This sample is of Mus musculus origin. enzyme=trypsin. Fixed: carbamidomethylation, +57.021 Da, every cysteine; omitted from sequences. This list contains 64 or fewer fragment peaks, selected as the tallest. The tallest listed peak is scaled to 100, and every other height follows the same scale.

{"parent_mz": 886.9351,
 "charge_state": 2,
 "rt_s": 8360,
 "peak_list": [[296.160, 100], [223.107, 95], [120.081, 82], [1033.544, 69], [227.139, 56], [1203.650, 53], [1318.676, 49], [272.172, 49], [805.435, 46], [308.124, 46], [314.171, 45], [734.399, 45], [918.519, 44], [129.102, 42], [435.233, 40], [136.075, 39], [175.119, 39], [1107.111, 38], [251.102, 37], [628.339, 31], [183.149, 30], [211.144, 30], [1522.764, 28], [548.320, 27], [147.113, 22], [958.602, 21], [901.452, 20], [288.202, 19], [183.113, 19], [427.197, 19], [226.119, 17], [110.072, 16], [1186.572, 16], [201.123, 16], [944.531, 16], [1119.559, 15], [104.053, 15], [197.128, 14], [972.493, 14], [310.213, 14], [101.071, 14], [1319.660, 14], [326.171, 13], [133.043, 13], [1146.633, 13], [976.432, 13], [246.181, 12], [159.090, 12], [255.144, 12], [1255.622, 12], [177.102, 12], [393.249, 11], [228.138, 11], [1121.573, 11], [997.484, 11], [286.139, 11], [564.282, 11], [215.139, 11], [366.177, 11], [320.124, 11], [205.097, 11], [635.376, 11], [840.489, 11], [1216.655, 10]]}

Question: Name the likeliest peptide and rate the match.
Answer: SYGFDGLDLAWLYPR
Assignment confidence: 99%

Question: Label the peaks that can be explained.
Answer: y1 = 175.12, y2 = 272.17, y3 = 435.23, y4 = 548.32, y5 = 734.40, y6 = 805.44, y7 = 918.52, y8 = 1033.54, y9 = 1146.63, y10 = 1203.65, y11 = 1318.68, y13 = 1522.76, b2 = 251.10, b3 = 308.12, y2-NH3 = 255.14, a2 = 223.11, int GF-CO = 177.10, int GF = 205.10, int DGL = 286.14, int GFD = 320.12, imm F = 120.08, imm Y = 136.08, imm W = 159.09
Probably mixed in: DHLPTPGEEPLILMCGPPPMIQFACLPNLER, charge 4, m/z 886.44; its peaks: b3 = 366.18, y5 = 628.34, y7 = 901.45, y8 = 972.49, b9 = 976.43, y9 = 1119.56, b11 = 1186.57